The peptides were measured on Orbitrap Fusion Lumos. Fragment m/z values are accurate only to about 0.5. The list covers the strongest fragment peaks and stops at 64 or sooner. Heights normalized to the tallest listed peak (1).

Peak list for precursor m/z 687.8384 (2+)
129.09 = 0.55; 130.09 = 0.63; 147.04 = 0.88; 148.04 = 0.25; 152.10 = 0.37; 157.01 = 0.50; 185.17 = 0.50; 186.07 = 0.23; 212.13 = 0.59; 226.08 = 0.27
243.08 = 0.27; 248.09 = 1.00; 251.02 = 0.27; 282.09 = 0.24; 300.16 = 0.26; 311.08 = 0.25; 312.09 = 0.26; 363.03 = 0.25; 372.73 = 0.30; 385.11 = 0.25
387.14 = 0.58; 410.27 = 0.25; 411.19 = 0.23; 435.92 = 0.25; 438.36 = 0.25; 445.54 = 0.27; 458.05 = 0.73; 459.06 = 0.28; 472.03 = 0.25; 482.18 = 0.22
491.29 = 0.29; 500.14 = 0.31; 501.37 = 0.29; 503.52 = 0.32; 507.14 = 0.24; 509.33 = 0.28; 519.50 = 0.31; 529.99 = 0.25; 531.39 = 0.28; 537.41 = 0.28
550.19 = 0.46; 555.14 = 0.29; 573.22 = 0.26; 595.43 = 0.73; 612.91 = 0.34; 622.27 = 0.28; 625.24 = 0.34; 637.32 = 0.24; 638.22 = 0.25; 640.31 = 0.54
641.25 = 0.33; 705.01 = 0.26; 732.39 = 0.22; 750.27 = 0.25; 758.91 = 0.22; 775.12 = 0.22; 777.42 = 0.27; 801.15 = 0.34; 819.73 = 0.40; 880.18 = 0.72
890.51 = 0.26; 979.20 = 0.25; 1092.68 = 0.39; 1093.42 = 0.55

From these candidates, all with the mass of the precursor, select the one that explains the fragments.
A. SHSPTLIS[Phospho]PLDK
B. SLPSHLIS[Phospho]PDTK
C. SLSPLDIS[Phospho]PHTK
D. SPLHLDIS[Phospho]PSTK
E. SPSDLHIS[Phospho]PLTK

Candidate E. The number of matched b and y ions is 3 for A, 6 for B, 5 for C, 5 for D and 12 for E.

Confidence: secure
Peak assignments:
y1-H2O 129.09
y1 147.04
a2 157.01
b2 185.17
y2 248.09
b4 387.14
b8-H3PO4 2+ 410.27
y7 2+ 438.36
b5-H2O 482.18
b5 500.14
y11-H3PO4 2+ 595.43
y5 625.24
b6 637.32
y6-H3PO4 640.31
b7-H2O 732.39
b7 750.27
y7-H3PO4 777.42
y8-H3PO4 890.51